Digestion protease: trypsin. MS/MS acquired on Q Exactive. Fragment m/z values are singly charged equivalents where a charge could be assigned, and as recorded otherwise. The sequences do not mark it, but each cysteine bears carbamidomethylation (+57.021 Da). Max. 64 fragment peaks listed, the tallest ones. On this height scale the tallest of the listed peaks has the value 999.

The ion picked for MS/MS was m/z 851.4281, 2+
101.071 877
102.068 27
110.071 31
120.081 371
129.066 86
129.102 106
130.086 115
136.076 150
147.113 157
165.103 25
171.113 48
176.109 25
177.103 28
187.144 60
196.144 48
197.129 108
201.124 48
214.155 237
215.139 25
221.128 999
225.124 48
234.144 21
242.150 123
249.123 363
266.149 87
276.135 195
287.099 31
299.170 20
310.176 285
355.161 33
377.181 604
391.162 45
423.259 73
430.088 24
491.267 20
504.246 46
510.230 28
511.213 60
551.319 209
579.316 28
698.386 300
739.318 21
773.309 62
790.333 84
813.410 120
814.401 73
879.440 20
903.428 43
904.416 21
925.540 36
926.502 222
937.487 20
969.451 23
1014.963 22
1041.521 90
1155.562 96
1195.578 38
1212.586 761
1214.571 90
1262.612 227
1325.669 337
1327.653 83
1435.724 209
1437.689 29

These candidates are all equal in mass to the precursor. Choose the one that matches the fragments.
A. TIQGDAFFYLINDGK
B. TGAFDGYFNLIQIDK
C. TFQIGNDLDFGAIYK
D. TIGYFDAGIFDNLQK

C, that is, TFQIGNDLDFGAIYK.

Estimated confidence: 99%
Fragment assignments:
101.071 → imm Q
120.081 → imm F
129.066 → GA internal
129.102 → y1-H2O
130.086 → y1-NH3
136.076 → imm Y
147.113 → y1
171.113 → IG internal
214.155 → QI-CO internal
221.128 → a2
242.150 → QI internal
249.123 → b2
276.135 → FQ internal
287.099 → GND internal
299.170 → QIG internal
310.176 → y2
377.181 → b3
391.162 → DFGA internal
423.259 → y3
551.319 → y5
698.386 → y6
813.410 → y7
926.502 → y8
1041.521 → y9
1155.562 → y10
1212.586 → y11
1325.669 → y12
1435.724 → y13-H2O